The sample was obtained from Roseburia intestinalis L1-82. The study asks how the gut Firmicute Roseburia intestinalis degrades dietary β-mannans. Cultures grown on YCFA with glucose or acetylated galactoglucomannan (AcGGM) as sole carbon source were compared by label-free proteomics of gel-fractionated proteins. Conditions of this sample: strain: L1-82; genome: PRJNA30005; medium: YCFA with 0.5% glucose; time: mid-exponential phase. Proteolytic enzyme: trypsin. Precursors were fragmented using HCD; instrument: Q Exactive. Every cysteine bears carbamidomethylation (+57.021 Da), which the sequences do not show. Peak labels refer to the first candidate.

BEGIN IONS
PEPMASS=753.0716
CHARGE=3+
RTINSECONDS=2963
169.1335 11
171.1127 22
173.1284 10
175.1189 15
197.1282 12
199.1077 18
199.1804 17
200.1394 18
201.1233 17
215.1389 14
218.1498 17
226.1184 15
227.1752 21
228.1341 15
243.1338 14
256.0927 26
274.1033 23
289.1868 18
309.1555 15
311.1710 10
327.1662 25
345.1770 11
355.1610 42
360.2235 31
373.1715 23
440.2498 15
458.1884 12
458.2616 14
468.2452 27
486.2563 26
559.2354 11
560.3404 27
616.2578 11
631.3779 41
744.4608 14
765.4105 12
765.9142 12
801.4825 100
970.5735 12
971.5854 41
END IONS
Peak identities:
y_2 218.1498
y_3 289.1868
y_4 360.2235
y_6 560.3404
y_7 631.3779
y_8 744.4608
y_9 801.4825
y_11 971.5854
y_17^2 765.4105
b_3 274.1033
b_4 373.1715
b_5 486.2563
y_2-H2O 200.1394
y_2-NH3 201.1233
b_3-H2O 256.0927
b_4-H2O 355.1610
b_5-H2O 468.2452
a_4 345.1770
a_5 458.2616
int. GI 171.1127
int. PT 199.1077
int. II-CO 199.1804
int. IE-CO 215.1389
int. II 227.1752
int. GIG 228.1341
int. IE 243.1338
int. PTSGN[Deamidated] 458.1884
int. PTSGN[Deamidated]T 559.2354
y_17^2+i 765.9142
Top hit: EGSVIIEPTSGN[Deamidated]TGIGLASIAAAK, probable
Calculated monoisotopic mass: 2256.1849 Da | Precursor mass error: +3.6 ppm | Bond coverage: 12 of 23 | Protein's organism: Roseburia intestinalis | Precursor neutral mass: 2256.193 Da | Order not shown by the fragments: E1-S3, I6-E7, P8-T13, G14-I15, S19-I20, A23-K24